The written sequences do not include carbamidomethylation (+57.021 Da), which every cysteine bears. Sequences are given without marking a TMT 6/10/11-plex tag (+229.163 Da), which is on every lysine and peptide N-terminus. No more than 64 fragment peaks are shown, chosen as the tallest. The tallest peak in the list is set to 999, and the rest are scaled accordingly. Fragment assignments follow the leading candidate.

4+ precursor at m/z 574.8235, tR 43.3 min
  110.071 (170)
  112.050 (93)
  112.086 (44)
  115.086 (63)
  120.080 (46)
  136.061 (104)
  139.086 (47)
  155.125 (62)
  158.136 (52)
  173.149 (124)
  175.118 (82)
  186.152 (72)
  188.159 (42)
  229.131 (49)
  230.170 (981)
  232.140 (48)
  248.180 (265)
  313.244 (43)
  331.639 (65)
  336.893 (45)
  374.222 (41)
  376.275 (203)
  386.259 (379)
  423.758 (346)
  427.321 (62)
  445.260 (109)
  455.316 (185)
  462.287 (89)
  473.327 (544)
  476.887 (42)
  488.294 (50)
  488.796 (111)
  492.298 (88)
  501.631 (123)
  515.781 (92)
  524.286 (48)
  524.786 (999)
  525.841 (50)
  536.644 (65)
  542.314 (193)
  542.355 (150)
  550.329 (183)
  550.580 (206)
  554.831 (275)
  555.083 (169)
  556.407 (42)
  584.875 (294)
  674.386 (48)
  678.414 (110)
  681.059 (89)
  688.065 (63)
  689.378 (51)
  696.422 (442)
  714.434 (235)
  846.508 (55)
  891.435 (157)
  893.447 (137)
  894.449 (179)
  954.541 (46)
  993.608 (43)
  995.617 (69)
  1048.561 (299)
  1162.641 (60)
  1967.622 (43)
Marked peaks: b6²⁺ 524.786 | cleaved tag 230.170 | y2 473.327 | y5-H3PO4 696.422 | b4²⁺ 423.758 | b6 1048.561 | prec-H3PO4⁴⁺+i 550.580 | y1 376.275 | y2-H2O 455.316 | prec-H3PO4⁴⁺ 550.329 | y3-H3PO4 542.355 | b8³⁺ 501.631 | b6-H2O²⁺ 515.781 | b4 846.508
ID: SKGDSDPKPGS(+79.97)PK
Conf.: highly likely
Also possible: SKGDS(+79.97)DPKPGSPK (less likely)
PTMs: phosphorylation on S11
Molecular formula: C86[13C]16H171N20[15N]4O32P
Calculated monoisotopic mass: 2295.2647 Da
Mass error: +0.1 ppm
Organism: Homo sapiens
Measured neutral mass: 2295.265 Da
Stretches of unproven order: S1-D4, S5-D6, P7-K8, P9-S11

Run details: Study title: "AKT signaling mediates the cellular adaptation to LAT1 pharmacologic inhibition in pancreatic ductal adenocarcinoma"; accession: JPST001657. The sample is from Homo sapiens. The proteins were cleaved with trypsin. The data come from Q Exactive.